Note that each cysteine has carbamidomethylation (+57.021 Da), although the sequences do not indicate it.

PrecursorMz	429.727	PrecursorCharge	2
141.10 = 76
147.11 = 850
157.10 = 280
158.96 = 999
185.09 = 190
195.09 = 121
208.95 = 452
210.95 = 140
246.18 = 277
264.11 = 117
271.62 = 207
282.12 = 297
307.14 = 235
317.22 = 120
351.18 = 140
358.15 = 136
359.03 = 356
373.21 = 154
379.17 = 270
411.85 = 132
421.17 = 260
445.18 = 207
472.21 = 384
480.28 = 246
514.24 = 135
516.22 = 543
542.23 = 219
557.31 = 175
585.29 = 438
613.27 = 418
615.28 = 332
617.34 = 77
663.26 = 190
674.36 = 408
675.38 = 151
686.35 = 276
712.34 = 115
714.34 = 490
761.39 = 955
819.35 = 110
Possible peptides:
1) PSGHYAVK (high)
Modifications: none; Formula: C39H59N11O11; Calculated monoisotopic mass: 857.4396 Da; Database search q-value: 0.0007; Order not shown by the fragments: none
Fragment annotation:
y(1)	147.11
a(2)	157.10
b(2)	185.09
int. GH	195.09
y(2)	246.18
int. SGH-H2O	264.11
b(5)++	271.62
int. SGH	282.12
b(6)++	307.14
y(3)	317.22
a(4)	351.18
int. GHY	358.15
b(4)	379.17
int. SGHY	445.18
y(4)	480.28
a(5)	514.24
b(5)	542.23
b(6)	613.27
y(5)	617.34
y(6)	674.36
b(7)	712.34
y(7)	761.39

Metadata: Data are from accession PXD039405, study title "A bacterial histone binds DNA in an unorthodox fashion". Sample conditions: organism: Bdellovibrio bacteriovorus; material: cells; extract: whole cell extract; method: Q Exactive, HCD, 120 min gradient. Enzyme: trypsin. Which fragmentation method? HCD.